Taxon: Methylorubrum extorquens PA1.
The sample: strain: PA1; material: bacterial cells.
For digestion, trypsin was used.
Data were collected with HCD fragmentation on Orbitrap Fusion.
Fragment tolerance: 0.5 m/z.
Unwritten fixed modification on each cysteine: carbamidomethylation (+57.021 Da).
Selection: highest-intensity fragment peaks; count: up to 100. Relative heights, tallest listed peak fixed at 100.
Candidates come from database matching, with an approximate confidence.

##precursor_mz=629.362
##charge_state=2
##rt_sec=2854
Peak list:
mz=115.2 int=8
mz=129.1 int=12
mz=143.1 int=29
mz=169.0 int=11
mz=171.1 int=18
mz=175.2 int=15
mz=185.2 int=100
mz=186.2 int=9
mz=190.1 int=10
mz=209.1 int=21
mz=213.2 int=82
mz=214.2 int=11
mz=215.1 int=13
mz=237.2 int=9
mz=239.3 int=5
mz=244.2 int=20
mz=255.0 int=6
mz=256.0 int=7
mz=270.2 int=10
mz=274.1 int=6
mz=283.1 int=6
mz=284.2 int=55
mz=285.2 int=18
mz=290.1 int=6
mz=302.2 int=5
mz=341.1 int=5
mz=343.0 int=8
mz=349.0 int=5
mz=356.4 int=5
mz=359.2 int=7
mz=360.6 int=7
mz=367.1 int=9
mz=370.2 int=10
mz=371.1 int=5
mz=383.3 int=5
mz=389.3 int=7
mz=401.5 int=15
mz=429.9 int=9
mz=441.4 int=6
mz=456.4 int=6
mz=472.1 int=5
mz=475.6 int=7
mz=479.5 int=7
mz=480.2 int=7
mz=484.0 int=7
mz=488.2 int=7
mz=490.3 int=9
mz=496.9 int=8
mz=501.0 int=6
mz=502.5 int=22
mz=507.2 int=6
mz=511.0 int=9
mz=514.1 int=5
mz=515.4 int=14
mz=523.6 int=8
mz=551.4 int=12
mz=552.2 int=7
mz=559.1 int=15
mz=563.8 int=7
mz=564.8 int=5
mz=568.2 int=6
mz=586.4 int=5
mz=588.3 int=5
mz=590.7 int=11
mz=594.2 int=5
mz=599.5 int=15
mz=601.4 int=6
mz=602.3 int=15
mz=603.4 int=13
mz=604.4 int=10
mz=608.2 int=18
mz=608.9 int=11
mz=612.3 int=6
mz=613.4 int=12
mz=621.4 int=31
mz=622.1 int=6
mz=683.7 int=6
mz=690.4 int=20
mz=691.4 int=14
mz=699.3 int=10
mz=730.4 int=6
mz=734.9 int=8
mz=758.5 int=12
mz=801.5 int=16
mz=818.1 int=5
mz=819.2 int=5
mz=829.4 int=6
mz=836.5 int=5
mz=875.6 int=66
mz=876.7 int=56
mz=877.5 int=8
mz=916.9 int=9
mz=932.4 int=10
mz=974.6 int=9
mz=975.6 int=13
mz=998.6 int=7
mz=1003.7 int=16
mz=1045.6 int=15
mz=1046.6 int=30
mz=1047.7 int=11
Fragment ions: [(175.2, "y1"), (274.1, "y2"), (490.3, "y4"), (603.4, "y5"), (690.4, "y6"), (875.6, "y8"), (974.6, "y9"), (1045.6, "y10"), (213.2, "b2"), (284.2, "b3"), (383.3, "b4"), (586.4, "y5-NH3"), (551.4, "b6-NH3"), (185.2, "a2")]
Putative peptide: LVAVGQSIDTVR
Estimated confidence: 0.99
Other contenders: nothing close
Mods: none
Formula: C54H96N16O18
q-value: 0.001
Measured neutral mass: 1256.709 Da